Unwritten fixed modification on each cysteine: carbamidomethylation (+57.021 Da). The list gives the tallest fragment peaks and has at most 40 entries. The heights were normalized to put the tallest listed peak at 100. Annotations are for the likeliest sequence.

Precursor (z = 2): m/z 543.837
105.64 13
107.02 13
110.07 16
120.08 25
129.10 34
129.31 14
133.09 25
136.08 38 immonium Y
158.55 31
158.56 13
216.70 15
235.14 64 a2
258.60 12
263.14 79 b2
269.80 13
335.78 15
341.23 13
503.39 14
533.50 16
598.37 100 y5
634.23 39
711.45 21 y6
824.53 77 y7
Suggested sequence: YVILPLVNR
Match probability: 90%
Close rivals: nothing close
Modifications: none
Molecular formula: C52H87N13O12
Share of listed intensity explained: 54%
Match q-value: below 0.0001
From protein: Valine--tRNA ligase (valS, Q8XCB3)
Taxon: Escherichia coli
Precursor neutral mass: 1085.659 Da
Stretches of unproven order: Y1-V2, P5-R9

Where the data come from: The specimen is from Escherichia coli. The protein sample was treated with trypsin for digestion. Analysis was carried out on Q Exactive Plus. Charge deconvolution was applied to those fragments whose charge was readable.